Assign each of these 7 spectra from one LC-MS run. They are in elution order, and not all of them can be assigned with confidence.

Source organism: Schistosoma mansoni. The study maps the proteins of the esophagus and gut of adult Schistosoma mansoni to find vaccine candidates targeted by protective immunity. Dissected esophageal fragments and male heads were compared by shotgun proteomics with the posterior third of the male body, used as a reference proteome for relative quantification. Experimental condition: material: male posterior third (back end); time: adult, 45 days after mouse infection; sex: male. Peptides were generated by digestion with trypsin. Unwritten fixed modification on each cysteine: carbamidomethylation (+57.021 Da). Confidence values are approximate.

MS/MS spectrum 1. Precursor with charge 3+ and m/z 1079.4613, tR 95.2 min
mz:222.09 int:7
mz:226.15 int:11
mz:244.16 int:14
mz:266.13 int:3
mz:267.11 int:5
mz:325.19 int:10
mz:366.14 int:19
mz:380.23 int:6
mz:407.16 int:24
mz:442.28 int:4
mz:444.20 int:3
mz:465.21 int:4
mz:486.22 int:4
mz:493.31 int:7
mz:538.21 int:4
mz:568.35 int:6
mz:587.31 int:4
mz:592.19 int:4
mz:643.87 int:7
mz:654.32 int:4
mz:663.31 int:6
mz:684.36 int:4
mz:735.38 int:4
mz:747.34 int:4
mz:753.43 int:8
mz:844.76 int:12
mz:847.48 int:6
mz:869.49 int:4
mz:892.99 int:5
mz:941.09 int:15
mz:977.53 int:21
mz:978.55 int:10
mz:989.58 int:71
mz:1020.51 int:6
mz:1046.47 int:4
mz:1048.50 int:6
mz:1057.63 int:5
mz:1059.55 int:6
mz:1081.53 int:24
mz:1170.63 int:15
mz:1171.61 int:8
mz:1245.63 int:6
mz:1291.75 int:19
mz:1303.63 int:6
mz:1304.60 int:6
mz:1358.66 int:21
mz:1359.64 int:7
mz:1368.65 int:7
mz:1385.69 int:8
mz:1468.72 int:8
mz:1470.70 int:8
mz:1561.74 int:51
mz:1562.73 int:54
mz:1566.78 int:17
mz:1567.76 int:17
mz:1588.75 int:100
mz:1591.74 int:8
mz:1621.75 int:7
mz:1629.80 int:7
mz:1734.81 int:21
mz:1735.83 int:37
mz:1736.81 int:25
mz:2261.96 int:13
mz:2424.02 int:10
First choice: no confident match

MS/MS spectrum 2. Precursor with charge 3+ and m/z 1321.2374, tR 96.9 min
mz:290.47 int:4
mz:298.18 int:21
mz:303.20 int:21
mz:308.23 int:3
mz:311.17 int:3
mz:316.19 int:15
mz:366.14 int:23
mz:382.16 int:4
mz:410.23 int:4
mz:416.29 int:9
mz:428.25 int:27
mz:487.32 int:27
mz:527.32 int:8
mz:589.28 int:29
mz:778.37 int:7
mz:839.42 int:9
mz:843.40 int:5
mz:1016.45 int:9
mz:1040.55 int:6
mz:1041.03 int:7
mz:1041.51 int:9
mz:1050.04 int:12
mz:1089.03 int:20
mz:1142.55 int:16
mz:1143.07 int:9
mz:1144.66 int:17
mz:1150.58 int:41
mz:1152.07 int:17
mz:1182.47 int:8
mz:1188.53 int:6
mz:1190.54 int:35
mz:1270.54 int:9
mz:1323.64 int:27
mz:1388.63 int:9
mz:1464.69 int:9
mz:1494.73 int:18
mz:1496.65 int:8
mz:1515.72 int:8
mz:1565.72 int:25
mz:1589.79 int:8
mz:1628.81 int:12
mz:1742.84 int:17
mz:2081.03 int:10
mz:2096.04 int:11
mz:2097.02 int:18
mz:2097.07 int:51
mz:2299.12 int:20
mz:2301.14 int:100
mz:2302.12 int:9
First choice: unknown

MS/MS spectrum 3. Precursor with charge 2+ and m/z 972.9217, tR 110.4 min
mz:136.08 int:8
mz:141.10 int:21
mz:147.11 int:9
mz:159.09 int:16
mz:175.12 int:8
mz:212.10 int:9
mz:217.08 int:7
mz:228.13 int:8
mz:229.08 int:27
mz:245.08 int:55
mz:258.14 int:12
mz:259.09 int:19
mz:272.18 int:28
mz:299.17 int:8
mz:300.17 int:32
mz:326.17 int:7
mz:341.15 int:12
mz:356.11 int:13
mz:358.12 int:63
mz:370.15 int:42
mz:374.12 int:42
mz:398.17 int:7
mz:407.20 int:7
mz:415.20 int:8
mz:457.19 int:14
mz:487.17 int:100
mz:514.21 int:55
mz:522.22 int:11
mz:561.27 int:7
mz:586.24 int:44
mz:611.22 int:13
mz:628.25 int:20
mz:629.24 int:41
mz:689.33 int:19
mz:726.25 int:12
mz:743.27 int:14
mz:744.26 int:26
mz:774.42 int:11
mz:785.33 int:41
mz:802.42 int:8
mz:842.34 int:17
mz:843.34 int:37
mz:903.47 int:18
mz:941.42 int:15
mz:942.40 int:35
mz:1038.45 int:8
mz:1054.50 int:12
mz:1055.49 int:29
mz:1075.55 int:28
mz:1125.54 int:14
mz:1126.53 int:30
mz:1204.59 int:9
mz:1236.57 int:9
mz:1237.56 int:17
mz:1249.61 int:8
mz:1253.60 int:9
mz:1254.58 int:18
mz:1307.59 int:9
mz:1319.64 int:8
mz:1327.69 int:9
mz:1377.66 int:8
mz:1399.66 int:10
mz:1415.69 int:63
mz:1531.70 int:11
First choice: not identified
Some peaks fit a peptide that may have been co-isolated: IWLDPNETATIQNANSR, 2+, precursor 971.99. Ions: y1 175.12, b2 300.17, y5 561.27, y6 689.33, y7 802.42, y8 903.47, y10 1075.55, y11 1204.59, y13 1415.69

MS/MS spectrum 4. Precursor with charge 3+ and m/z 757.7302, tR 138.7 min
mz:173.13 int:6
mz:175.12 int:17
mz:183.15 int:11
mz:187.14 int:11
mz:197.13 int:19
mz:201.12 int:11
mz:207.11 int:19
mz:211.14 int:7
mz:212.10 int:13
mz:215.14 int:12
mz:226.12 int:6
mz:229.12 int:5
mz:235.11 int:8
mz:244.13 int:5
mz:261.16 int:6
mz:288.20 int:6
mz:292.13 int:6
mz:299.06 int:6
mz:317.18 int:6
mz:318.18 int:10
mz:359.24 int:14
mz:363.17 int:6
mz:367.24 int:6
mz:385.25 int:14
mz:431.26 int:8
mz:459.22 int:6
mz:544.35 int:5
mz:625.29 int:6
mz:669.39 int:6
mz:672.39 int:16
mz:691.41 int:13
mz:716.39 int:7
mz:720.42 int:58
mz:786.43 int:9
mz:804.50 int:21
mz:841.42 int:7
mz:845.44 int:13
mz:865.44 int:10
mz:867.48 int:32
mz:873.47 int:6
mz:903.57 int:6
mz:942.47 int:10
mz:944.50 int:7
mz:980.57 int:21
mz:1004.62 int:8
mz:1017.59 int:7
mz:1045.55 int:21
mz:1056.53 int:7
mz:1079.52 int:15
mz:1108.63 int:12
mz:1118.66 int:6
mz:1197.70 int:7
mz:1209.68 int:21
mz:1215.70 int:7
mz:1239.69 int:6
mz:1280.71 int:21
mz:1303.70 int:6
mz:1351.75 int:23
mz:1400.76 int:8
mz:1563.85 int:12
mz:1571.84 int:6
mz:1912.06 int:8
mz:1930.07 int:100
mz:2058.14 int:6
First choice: not identified
Some peaks fit a peptide that may have been co-isolated: LTQPLRPPNPLTVEEIDALR, 3+, precursor 758.09. Ions: y1 175.12, b2 215.14, y2 288.20, y3 359.24, y6 716.39, y7 845.44, y8 944.50, y9 1045.55, y14 1563.85, y17 1930.07, y18 2058.14

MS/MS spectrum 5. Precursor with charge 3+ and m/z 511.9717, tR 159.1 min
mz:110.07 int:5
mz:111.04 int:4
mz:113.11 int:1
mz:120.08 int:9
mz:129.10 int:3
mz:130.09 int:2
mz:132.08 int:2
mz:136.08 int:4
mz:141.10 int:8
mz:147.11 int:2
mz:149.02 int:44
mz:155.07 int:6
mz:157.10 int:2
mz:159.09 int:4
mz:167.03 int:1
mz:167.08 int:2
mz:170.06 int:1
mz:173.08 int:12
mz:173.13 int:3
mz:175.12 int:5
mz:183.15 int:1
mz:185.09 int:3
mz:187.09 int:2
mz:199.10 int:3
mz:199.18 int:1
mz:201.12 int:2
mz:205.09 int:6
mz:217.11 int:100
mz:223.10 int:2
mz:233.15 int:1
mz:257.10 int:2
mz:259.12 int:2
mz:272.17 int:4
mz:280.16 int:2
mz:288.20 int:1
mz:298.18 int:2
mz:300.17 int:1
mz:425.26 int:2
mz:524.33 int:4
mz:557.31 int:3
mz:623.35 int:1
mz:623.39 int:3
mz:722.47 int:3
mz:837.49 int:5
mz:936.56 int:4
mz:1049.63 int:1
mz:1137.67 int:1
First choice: LWPSLVDVVVLHR as its M+1 isotope
Probability: 0.80
Fragment assignments: [(175.12, "y1 +R"), (425.26, "y3 +LH"), (524.33, "y4 +V"), (623.39, "y5 +V"), (722.47, "y6 +V"), (837.49, "y7 +D"), (936.56, "y8 +V"), (1049.63, "y9 +L"), (300.17, "b2 +LW"), (272.17, "a2"), (110.07, "imm H"), (159.09, "imm W")]

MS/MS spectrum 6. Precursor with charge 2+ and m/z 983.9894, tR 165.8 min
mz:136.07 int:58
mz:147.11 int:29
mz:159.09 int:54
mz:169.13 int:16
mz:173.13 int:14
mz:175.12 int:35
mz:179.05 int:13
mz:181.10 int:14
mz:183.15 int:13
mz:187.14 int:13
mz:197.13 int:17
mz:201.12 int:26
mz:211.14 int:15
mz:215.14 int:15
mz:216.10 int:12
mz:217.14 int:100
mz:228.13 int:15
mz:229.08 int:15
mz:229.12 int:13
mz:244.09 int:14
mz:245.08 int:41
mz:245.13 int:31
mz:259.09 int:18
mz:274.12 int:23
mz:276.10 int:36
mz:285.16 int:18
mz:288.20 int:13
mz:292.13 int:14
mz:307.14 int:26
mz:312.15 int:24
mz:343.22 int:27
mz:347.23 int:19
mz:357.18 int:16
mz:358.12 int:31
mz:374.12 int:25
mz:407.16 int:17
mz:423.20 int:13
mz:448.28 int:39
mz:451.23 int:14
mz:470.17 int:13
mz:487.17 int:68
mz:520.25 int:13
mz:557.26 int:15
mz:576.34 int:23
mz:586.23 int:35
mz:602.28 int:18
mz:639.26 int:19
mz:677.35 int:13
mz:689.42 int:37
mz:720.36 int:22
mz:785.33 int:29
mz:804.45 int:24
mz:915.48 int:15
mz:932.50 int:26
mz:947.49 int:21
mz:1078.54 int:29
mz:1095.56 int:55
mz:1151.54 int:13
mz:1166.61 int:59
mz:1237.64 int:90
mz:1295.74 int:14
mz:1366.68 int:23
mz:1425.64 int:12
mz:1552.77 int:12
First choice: unidentified

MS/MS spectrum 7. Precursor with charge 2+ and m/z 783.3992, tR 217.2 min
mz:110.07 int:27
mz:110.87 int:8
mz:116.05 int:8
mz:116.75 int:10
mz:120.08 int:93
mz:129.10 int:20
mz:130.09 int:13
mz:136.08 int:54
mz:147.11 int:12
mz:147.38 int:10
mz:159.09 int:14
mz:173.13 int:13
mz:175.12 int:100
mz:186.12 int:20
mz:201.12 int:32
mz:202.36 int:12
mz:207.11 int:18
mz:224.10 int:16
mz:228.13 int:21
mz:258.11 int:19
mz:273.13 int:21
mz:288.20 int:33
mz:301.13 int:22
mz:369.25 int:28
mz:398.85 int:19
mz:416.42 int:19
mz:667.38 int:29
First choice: not identified